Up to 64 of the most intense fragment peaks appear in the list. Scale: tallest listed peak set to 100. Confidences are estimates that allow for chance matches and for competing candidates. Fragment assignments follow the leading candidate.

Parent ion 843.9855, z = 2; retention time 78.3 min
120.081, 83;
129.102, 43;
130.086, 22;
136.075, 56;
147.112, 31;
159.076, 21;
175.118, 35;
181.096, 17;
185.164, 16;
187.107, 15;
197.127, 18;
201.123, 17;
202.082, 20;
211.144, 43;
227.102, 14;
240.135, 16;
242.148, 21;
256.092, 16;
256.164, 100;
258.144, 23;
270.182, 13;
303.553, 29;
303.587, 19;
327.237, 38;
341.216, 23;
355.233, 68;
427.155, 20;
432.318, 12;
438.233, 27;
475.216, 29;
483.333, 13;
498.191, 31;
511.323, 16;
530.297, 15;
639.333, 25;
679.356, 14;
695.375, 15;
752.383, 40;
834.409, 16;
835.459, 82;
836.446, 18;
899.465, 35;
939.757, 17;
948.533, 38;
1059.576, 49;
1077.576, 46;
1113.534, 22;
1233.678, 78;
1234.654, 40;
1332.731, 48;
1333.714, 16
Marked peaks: 129.10 = y1-H2O; 130.09 = y1-NH3; 136.08 = imm Y; 147.11 = y1; 197.13 = int(PV); 211.14 = int(LP); 256.16 = b3; 327.24 = a4; 355.23 = b4; 475.22 = int(PVYD); 511.32 = b6; 530.30 = y9-H2O++; 639.33 = y5; 835.46 = y7; 948.53 = y8; 1059.58 = y9-H2O; 1077.58 = y9; 1233.68 = y11; 1332.73 = y12
Leading candidate: AAIVVGVELPVYDLTK (prob. 85%); else AAIVVGVELPVYDITK (prob. 15%)
These differ only by I and L, which have the same mass.
Formula: C79H131N17O23 | Error: -2.3 ppm | Matched intensity: 54% | Bond coverage: 9 of 15 | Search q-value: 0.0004 | Precursor neutral mass: 1685.956 Da | Stretches of unproven order: A1-I3, P10-V11, Y12-T15

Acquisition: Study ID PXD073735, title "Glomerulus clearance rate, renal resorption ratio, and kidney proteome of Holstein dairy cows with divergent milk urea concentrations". This sample is of Bos taurus origin. Sample details: strain: German Holstein; material: kidney cortex and medulla; medium: total mixed ration, 15% crude protein. The digesting enzyme was trypsin. The data come from Q Exactive HF.